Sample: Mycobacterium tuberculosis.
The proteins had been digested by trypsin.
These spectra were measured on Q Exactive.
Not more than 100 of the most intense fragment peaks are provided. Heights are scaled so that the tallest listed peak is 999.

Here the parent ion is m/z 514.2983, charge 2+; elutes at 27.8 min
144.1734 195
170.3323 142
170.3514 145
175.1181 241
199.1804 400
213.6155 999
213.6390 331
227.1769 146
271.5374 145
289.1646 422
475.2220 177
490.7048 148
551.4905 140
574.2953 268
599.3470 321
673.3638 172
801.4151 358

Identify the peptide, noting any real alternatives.
LIQVVADNR
Confidence: 99%

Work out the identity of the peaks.
y(1) at 175.1181; a(2) at 199.1804; b(2) at 227.1769; y(2) at 289.1646; y(4) at 475.2220; y(5) at 574.2953; y(6) at 673.3638; y(7) at 801.4151

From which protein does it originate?
Phenolphthiocerol/phthiocerol polyketide synthase subunit A (ppsA, P9WQE7), residues 1072 to 1080.

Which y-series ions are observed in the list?
y1, y2, y4, y5, y6 and y7.